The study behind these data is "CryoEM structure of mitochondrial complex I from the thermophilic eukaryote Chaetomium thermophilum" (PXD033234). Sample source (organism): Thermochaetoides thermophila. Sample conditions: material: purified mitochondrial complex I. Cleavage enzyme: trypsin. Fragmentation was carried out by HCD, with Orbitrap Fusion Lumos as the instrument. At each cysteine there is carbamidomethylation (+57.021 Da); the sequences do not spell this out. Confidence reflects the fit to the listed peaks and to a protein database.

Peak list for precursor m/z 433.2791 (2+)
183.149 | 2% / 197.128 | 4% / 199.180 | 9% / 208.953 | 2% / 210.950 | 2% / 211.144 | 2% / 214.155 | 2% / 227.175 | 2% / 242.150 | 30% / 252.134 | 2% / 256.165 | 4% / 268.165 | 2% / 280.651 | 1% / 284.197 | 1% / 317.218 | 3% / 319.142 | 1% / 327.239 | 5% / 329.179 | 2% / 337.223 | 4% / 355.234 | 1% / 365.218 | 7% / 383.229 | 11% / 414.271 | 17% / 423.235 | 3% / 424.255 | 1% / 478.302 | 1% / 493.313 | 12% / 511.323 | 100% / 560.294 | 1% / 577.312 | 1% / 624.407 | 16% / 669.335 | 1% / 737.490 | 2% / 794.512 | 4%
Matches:
  AGLIPPGIK | very strong
Chemical formula: C41H72N10O10; Mass error: +0.4 ppm; Intensity explained: 83%; Protein match: Putative dihydroorotate protein (CTHT_0037330, G0S7X5); Organism: Chaetomium thermophilum; Residues the ladder does not order: G7-K9
Fragment ions: 183.149 is IP-CO internal, 199.180 is LI-CO internal, 211.144 is IP internal, 214.155 is a3, 227.175 is LI internal, 242.150 is b3, 252.134 is PPG internal, 256.165 is y5^2, 268.165 is PGI internal, 284.197 is GLI internal, 317.218 is y3, 327.239 is a4, 337.223 is b4-H2O, 355.234 is b4, 365.218 is IPPG internal, 414.271 is y4, 511.323 is y5, 624.407 is y6, 737.490 is y7, 794.512 is y8